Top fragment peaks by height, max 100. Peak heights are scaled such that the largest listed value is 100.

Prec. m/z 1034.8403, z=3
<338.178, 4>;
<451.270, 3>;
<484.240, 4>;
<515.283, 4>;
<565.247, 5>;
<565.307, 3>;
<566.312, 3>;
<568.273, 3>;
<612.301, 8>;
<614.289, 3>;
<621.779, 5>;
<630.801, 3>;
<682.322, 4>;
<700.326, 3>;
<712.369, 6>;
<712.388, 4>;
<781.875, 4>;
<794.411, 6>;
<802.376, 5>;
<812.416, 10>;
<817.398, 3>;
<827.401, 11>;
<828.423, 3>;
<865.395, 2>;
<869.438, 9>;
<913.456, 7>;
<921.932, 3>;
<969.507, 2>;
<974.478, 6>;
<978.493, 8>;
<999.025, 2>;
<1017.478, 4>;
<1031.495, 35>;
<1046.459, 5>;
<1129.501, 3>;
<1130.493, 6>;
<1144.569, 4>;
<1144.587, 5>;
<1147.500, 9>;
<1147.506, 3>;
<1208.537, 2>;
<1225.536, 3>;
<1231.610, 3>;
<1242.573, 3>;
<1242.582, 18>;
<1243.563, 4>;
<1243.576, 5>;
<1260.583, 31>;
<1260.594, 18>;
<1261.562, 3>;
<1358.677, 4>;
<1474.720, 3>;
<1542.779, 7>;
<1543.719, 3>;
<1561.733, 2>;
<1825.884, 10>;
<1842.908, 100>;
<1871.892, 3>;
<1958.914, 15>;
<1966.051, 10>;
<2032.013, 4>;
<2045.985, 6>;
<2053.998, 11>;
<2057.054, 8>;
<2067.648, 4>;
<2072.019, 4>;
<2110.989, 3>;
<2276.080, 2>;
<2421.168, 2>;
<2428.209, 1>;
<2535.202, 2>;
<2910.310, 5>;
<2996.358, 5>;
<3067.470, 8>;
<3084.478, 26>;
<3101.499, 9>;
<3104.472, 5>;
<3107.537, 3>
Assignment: QYYLNSNYTIPLASDQSLGFDFNIYR (very strong, 99%)
Modified residues: none
Molecular formula: C143H204N34O44
Theoretical neutral mass: 3101.4771 Da
Backbone bonds with an ion: 16 of 25
Precursor neutral mass: 3101.499 Da
Ions assigned: 338.178 (y2+), 451.270 (y3+), 484.240 (PLASD internal), 565.307 (y4+), 568.273 (b4+), 612.301 (PLASDQ internal), 682.322 (b5+), 712.369 (y5+), 827.401 (y6+), 865.395 (b7-H2O+), 913.456 (y16-NH3++), 969.507 (y17-H2O++), 974.478 (y7+), 978.493 (y17++), 1031.495 (y8+), 1046.459 (b8+), 1129.501 (b9-H2O+), 1130.493 (b9-NH3+), 1144.587 (y9+), 1147.506 (b9+), 1231.610 (y10+), 1242.582 (b10-H2O+), 1243.563 (b10-NH3+), 1243.576 (b10-H2O+ iso1), 1260.594 (b10+), 1474.720 (y12+), 1543.719 (y13-H2O+), 1561.733 (y13+), 1825.884 (y16-NH3+), 1842.908 (y16+), 1871.892 (b16+), 1958.914 (b17+), 2053.998 (b18-H2O+), 2057.054 (y18+), 2072.019 (b18+), 2110.989 (b19-H2O+), 2276.080 (b20+), 2421.168 (y21+), 2535.202 (y22+), 2910.310 (b25-H2O+)

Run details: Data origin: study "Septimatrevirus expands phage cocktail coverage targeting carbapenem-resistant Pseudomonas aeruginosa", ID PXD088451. The protein sample was treated with trypsin for digestion. Spectra were acquired on timsTOF HT.